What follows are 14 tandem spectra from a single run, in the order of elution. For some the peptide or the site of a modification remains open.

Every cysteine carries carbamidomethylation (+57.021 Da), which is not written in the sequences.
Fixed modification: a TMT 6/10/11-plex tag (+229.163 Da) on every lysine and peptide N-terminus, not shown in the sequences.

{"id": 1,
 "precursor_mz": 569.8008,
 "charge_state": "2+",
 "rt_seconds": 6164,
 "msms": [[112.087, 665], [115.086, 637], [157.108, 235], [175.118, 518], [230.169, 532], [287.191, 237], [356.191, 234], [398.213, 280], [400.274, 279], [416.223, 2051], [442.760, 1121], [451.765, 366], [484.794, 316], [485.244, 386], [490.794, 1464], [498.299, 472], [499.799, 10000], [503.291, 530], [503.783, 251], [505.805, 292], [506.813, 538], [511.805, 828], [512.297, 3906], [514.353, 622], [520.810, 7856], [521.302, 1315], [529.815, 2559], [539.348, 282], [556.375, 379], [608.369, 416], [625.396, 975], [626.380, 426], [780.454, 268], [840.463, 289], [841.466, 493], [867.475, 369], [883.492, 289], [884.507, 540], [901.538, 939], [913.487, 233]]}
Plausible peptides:
#1 GLRS[Phospho]PGSR - high
#2 GLRSPGS[Phospho]R - very low
The peaks do not settle the modification site.
Bond coverage: 5 of 7 | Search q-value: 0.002
Assignments for the first candidate:
- 175.118: y1+ +R
- 416.223: y4+ +PGS
- 287.191: b1+ +G
- 400.274: b2+ +L
- 556.375: b3+ +R
- 157.108: y1-H2O+
- 398.213: y4-H2O+
- 485.244: y5-H3PO4+
- 539.348: b3-NH3+
- 625.396: b4-H3PO4+
- 520.810: parent-H3PO4++
- 112.087: Imm-R-NH3
- 230.169: tag ion

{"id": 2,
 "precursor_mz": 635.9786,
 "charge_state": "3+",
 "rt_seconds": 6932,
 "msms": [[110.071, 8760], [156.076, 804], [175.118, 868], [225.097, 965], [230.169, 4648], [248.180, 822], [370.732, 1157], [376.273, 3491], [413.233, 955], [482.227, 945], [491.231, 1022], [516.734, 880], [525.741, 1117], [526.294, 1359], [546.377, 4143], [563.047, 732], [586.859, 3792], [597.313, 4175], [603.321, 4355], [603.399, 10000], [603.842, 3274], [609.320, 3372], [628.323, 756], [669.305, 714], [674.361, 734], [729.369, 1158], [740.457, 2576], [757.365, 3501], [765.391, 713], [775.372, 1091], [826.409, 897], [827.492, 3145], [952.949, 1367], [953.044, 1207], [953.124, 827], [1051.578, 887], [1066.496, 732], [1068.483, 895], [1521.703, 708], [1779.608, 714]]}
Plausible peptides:
#1 GGS[Phospho]GTGEHSSHGGLK - high
#2 GGSGT[Phospho]GEHSSHGGLK - very low
The peaks do not settle the modification site.
Bond coverage: 6 of 14
Assignments for the first candidate:
- 376.273: y1+ +K
- 546.377: y3+ +GL
- 603.399: y4+ +G
- 740.457: y5+ +H
- 370.732: y5++
- 827.492: y6+ +S
- 1051.578: y8+ +HS
- 526.294: y8++
- 413.233: b3-H3PO4+
- 628.323: b6-H3PO4+
- 757.365: b7-H3PO4+
- 491.231: b9-H3PO4++
- 1068.483: b10-H3PO4+
- 603.321: parent-H3PO4+++
- 225.097: int(HS)
- 110.071: Imm-H
- 230.169: tag ion

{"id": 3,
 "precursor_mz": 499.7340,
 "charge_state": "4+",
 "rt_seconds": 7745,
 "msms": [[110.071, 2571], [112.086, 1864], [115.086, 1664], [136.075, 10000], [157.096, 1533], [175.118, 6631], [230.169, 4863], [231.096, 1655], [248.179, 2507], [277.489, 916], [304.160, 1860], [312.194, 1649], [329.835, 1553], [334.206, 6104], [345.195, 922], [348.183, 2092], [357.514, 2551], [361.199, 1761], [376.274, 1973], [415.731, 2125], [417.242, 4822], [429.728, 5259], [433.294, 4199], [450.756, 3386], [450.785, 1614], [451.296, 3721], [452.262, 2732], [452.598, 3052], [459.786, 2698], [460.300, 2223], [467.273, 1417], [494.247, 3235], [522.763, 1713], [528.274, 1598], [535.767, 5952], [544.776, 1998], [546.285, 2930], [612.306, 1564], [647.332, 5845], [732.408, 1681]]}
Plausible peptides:
#1 REHS[Phospho]HETYTELER - very high
Bond coverage: 5 of 12
Assignments:
- 175.118: y1+ +R
- 304.160: y2+ +E
- 417.242: y3+ +L
- 546.285: y4+ +E
- 647.332: y5+ +T
- 528.274: y4-H2O+
- 361.199: b4-H3PO4++
- 429.728: b5-H3PO4++
- 494.247: b6-H3PO4++
- 544.776: b7-H3PO4++
- 231.096: int(ET)
- 110.071: Imm-H
- 112.086: Imm-R-NH3
- 136.075: Imm-Y
- 230.169: tag ion

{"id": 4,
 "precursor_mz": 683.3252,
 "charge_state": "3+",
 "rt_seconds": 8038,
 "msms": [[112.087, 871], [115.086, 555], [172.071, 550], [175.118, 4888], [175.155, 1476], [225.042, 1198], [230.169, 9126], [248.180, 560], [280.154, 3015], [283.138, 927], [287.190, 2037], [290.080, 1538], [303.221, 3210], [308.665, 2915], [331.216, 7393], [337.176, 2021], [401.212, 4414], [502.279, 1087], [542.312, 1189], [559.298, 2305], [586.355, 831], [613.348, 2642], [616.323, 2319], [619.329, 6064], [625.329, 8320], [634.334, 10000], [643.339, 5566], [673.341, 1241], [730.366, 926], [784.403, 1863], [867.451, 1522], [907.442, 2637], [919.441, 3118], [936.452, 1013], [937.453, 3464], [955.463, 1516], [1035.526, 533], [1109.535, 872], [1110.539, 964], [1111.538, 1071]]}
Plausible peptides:
#1 M[Oxidation]GSENGSGGGAAPGGGNNRR - high
Bond coverage: 6 of 19 | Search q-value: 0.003
Assignments:
- 175.118: y1+ +R
- 331.216: y2+ +R
- 559.298: y4+ +NN
- 280.154: y4++
- 616.323: y5+ +G
- 308.665: y5++
- 673.341: y6+ +G
- 337.176: y6++
- 730.366: y7+ +G
- 172.071: int(GGG)
- 283.138: int(APGG)
- 112.087: Imm-R-NH3
- 230.169: tag ion

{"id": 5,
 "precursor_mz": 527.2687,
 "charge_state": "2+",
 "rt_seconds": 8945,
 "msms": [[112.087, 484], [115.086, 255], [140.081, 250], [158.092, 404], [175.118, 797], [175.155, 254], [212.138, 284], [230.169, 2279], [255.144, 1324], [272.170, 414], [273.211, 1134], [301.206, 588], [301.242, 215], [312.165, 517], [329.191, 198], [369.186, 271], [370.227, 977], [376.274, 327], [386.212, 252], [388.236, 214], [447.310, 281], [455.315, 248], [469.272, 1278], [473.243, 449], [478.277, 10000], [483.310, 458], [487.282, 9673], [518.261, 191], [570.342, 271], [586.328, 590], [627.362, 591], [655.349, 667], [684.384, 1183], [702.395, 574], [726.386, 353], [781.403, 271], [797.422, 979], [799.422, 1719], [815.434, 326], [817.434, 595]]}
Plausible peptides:
#1 AS[Phospho]ISGGPR - very high
Bond coverage: 7 of 7 | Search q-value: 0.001
Assignments:
- 175.118: y1+ +R
- 272.170: y2+ +P
- 329.191: y3+ +G
- 386.212: y4+ +G
- 473.243: y5+ +S
- 586.328: y6+ +I
- 301.206: b1+ +A
- 158.092: y1-NH3+
- 255.144: y2-NH3+
- 312.165: y3-NH3+
- 369.186: y4-NH3+
- 655.349: y7-H3PO4+
- 370.227: b2-H3PO4+
- 483.310: b3-H3PO4+
- 570.342: b4-H3PO4+
- 627.362: b5-H3PO4+
- 684.384: b6-H3PO4+
- 273.211: a1+
- 478.277: parent-H3PO4++
- 518.261: parent-H2O++
- 112.087: Imm-R-NH3
- 230.169: tag ion

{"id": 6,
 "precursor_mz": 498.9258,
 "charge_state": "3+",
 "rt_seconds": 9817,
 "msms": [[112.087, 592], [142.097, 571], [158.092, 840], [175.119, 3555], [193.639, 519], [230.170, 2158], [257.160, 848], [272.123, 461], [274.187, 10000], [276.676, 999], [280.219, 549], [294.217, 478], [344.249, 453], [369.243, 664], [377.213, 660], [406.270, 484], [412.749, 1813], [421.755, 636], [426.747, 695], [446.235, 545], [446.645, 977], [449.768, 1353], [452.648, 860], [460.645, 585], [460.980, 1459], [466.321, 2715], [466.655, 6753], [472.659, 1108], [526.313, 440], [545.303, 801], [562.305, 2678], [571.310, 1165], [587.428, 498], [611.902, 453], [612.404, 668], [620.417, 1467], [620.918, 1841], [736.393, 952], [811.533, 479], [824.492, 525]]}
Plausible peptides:
#1 RPS[Phospho]GSGVVGDVR - high
#2 RPSGS[Phospho]GVVGDVR - very low
The peaks do not settle the modification site.
Bond coverage: 5 of 11 | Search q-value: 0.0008
Assignments for the first candidate:
- 175.119: y1+ +R
- 274.187: y2+ +V
- 446.235: y4+ +GD
- 545.303: y5+ +V
- 193.639: b1++ +R
- 158.092: y1-NH3+
- 257.160: y2-NH3+
- 276.676: b3-H3PO4++
- 377.213: b6-H3PO4++
- 426.747: b7-H3PO4++
- 562.305: b10-H3PO4++
- 272.123: int(VGD)
- 112.087: Imm-R-NH3
- 230.170: tag ion

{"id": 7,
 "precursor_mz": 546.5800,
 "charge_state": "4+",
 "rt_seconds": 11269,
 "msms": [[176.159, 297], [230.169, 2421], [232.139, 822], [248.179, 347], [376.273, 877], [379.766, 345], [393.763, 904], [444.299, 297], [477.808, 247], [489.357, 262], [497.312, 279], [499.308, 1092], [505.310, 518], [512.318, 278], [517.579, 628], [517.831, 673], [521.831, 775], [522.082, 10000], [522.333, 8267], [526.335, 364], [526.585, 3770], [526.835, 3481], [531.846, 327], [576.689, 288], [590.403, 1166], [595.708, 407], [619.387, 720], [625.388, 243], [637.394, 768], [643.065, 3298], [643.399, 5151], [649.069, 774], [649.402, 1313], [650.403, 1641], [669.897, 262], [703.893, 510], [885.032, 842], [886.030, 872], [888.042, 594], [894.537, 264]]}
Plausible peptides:
#1 AGAKPAS[Phospho]KDTLK - very high
Bond coverage: 6 of 11 | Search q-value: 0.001
Assignments:
- 376.273: y1+ +K
- 489.357: y2+ +L
- 590.403: y3+ +T
- 531.846: y5++ +KD
- 393.763: b4++
- 477.808: b6++ +PA
- 650.403: y8-H3PO4++
- 512.318: b7-H3PO4++
- 522.082: parent-H3PO4++++
- 230.169: tag ion
- 522.333: parent-H3PO4++++ isotope

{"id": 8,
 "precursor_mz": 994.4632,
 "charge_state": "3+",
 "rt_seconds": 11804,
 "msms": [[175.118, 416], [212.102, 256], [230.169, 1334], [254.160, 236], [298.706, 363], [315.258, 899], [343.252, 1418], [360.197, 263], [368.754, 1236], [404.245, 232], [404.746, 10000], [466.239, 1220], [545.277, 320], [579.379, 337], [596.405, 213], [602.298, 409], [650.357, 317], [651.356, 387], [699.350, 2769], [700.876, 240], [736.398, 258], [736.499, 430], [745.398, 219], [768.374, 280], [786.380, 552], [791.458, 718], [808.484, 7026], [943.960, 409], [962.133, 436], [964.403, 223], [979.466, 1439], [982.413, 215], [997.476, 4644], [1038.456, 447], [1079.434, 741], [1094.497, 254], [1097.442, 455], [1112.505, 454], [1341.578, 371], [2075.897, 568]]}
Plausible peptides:
#1 IPRPDPPASGGGS[Phospho]AAGGDDPNSPGGGAGGAR - low
#2 IPRPDPPAS[Phospho]GGGSAAGGDDPNSPGGGAGGAR - very low
The peaks do not settle the modification site.
Assignments for the first candidate:
- 175.118: y1+ +R
- 360.197: y4+ +GGA
- 545.277: y7+ +GGA
- 602.298: y8+ +G
- 699.350: y9+ +P
- 786.380: y10+ +S
- 997.476: y12+ +PN
- 1112.505: y13+ +D
- 1341.578: y16+ +GGD
- 343.252: b1+ +I
- 596.405: b3+ +PR
- 298.706: b3++
- 808.484: b5+ +PD
- 404.746: b5++
- 768.374: y10-H2O+
- 979.466: y12-H2O+
- 1094.497: y13-H2O+
- 2075.897: y26-H3PO4+
- 1038.456: y26-H3PO4++
- 579.379: b3-NH3+
- 791.458: b5-NH3+
- 700.876: b13-H3PO4++
- 736.398: b14-H3PO4++
- 943.960: b19-H3PO4++
- 315.258: a1+
- 212.102: int(PN)
- 254.160: int(PR)
- 466.239: int(PRPD)
- 230.169: tag ion

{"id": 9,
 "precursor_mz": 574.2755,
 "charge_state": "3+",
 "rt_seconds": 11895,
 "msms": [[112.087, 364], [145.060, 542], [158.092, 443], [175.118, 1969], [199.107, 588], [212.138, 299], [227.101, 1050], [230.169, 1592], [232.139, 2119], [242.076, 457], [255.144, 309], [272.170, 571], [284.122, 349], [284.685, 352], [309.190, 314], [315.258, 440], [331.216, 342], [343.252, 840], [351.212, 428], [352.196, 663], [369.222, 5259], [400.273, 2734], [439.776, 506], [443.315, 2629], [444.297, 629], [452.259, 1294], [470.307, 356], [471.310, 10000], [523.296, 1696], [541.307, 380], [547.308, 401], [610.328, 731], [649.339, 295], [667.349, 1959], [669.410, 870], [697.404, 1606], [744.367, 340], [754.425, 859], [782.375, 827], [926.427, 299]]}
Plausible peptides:
#1 LGAPEGSDGSAT[Phospho]PPR - high
#2 LGAPEGSDGS[Phospho]ATPPR - very low
The peaks do not settle the modification site.
Bond coverage: 8 of 14
Assignments for the first candidate:
- 175.118: y1+ +R
- 272.170: y2+ +P
- 369.222: y3+ +P
- 343.252: b1+ +L
- 400.273: b2+ +G
- 471.310: b3+ +A
- 697.404: b5+ +PE
- 754.425: b6+ +G
- 158.092: y1-NH3+
- 255.144: y2-NH3+
- 351.212: y3-H2O+
- 352.196: y3-NH3+
- 452.259: y4-H3PO4+
- 523.296: y5-H3PO4+
- 610.328: y6-H3PO4+
- 667.349: y7-H3PO4+
- 782.375: y8-H3PO4+
- 926.427: y10-H3PO4+
- 315.258: a1+
- 443.315: a3+
- 669.410: a5+
- 145.060: int(GS)
- 199.107: int(PE-CO)
- 227.101: int(PE)
- 284.122: int(PEG)
- 112.087: Imm-R-NH3
- 230.169: tag ion

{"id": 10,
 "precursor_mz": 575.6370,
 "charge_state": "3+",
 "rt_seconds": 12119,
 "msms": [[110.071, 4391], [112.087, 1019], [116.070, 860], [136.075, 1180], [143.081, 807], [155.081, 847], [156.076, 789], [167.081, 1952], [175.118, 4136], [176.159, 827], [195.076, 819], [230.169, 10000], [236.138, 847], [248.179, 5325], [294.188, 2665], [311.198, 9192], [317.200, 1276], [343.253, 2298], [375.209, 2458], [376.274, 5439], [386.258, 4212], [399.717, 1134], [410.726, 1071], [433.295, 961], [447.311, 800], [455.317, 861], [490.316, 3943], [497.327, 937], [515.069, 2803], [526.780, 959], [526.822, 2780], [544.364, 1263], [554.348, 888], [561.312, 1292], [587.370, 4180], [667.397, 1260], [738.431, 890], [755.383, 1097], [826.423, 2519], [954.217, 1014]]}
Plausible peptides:
#1 SGPS[Phospho]AGSAITPGGK - moderate
#2 SGPSAGS[Phospho]AITPGGK - very low
#3 SGPSAGSAIT[Phospho]PGGK - very low
The peaks do not settle the modification site.
Assignments for the first candidate:
- 376.274: y1+ +K
- 433.295: y2+ +G
- 490.316: y3+ +G
- 587.370: y4+ +P
- 294.188: y4++
- 317.200: b1+ +S
- 755.383: b7-H3PO4+
- 826.423: b8-H3PO4+
- 230.169: tag ion

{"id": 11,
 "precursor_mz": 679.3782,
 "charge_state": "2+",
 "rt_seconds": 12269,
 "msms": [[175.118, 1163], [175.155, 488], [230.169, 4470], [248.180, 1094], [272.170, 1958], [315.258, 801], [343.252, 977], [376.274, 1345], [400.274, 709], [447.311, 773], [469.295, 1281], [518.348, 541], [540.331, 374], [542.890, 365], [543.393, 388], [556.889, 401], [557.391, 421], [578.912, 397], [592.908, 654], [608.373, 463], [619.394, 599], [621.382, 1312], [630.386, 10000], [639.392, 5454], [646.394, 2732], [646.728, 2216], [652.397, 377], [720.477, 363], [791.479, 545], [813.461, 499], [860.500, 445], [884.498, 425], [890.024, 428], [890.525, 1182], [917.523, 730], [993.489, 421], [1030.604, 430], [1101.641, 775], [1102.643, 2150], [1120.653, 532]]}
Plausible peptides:
#1 LGS[Phospho]ATTAAK - very high
Bond coverage: 7 of 8
Assignments:
- 376.274: y1+ +K
- 447.311: y2+ +A
- 518.348: y3+ +A
- 619.394: y4+ +T
- 791.479: y6+ +AT
- 343.252: b1+ +L
- 400.274: b2+ +G
- 860.500: y7-H3PO4+
- 917.523: y8-H3PO4+
- 469.295: b3-H3PO4+
- 540.331: b4-H3PO4+
- 813.461: b7-H3PO4+
- 884.498: b8-H3PO4+
- 315.258: a1+
- 630.386: parent-H3PO4++
- 230.169: tag ion

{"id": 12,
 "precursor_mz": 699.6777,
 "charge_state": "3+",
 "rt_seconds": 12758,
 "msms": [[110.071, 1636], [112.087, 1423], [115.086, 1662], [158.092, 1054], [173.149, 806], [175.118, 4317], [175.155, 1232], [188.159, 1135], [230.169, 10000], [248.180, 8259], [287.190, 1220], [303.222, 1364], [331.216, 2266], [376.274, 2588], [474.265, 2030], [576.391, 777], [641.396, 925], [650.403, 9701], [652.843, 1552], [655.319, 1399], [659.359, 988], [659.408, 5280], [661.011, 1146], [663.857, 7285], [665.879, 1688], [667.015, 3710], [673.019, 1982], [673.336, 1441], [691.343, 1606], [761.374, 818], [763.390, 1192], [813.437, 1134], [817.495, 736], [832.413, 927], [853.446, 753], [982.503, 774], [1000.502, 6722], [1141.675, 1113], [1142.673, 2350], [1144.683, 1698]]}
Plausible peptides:
#1 TS[Phospho]SADGLRPAASAELGER - low
#2 TSS[Phospho]ADGLRPAASAELGER - very low
The peaks do not settle the modification site.
Assignments for the first candidate:
- 175.118: y1+ +R
- 474.265: y4+ +LGE
- 761.374: y7+ +SAE
- 832.413: y8+ +A
- 1000.502: y10+ +PA
- 663.857: y13++ +GLR
- 331.216: b1+ +T
- 158.092: y1-NH3+
- 673.336: b5-H3PO4+
- 763.390: b14-H3PO4++
- 303.222: a1+
- 667.015: parent-H3PO4+++
- 112.087: Imm-R-NH3
- 230.169: tag ion

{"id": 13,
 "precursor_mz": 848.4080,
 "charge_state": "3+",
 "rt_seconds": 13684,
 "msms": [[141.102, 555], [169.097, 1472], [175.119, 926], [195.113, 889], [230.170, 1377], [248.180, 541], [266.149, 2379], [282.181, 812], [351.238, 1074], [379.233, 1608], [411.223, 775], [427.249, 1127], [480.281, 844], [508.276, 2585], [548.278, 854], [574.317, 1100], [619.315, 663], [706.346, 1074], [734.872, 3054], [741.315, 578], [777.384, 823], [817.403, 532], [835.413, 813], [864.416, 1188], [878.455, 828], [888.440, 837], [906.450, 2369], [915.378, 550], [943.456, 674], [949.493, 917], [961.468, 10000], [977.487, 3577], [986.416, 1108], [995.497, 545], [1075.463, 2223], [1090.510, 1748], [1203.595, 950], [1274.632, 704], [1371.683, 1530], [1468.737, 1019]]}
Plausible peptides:
#1 AGS[Phospho]FSSSAAPPALEPSASAGTGASR - high
Bond coverage: 12 of 24
Assignments:
- 175.119: y1+ +R
- 548.278: y6+
- 619.315: y7+ +A
- 706.346: y8+ +S
- 777.384: y9+ +A
- 864.416: y10+ +S
- 961.468: y11+ +P
- 1090.510: y12+ +E
- 1203.595: y13+ +L
- 1274.632: y14+ +A
- 1371.683: y15+ +P
- 1468.737: y16+ +P
- 734.872: y16++
- 1075.463: b9+
- 943.456: y11-H2O+
- 427.249: b3-H3PO4+
- 574.317: b4-H3PO4+
- 741.315: b5-H2O+
- 835.413: b7-H3PO4+
- 915.378: b7-H2O+
- 906.450: b8-H3PO4+
- 986.416: b8-H2O+
- 977.487: b9-H3PO4+
- 141.102: int(AP-CO)
- 169.097: int(AP)
- 195.113: int(PP)
- 266.149: int(APP)
- 282.181: int(PAL)
- 379.233: int(PPAL)
- 411.223: int(PALE)
- 508.276: int(PPALE)
- 230.170: tag ion

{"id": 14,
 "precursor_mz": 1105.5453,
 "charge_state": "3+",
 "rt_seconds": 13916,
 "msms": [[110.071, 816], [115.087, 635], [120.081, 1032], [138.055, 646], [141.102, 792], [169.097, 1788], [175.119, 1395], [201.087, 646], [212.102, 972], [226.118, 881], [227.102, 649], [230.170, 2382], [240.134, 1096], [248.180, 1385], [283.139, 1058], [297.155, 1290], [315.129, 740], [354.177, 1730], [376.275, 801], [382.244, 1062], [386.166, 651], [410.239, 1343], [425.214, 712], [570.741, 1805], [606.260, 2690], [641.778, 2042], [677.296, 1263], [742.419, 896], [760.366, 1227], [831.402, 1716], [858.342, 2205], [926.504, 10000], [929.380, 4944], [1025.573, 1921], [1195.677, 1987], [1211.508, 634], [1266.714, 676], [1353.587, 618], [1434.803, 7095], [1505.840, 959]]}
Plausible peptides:
#1 TSTS[Phospho]GDAPGGAAAAGGEAAAPAAGLVPSPQQLTR - very low
#2 TS[Phospho]TSGDAPGGAAAAGGEAAAPAAGLVPSPQQLTR - very low
#3 TST[Phospho]SGDAPGGAAAAGGEAAAPAAGLVPSPQQLTR - very low
#4 T[Phospho]STSGDAPGGAAAAGGEAAAPAAGLVPSPQQLTR - very low
The peaks do not settle the modification site.
Assignments for the first candidate:
- 175.119: y1+ +R
- 742.419: y6+
- 926.504: y8+ +PS
- 1025.573: y9+ +V
- 1195.677: y11+ +GL
- 1266.714: y12+ +A
- 1434.803: y14+ +PA
- 1505.840: y15+ +A
- 858.342: b6+
- 929.380: b7+ +A
- 1211.508: b11+
- 1353.587: b13+ +AA
- 760.366: b6-H3PO4+
- 831.402: b7-H3PO4+
- 141.102: int(AP-CO)
- 169.097: int(AP)
- 201.087: int(EA)
- 212.102: int(PGG)
- 226.118: int(PQ)
- 240.134: int(AAP)
- 283.139: int(APGG)
- 297.155: int(PAAG)
- 315.129: int(AGGE)
- 354.177: int(PQQ)
- 410.239: int(PAAGL)
- 425.214: int(PGGAAA)
- 230.170: tag ion

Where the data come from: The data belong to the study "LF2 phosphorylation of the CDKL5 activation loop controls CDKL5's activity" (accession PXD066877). Source organism: Chlamydomonas reinhardtii. Sample details: method: TMT 6-plex, Q Exactive Plus. Enzyme: trypsin. The experiment used HCD for fragmentation.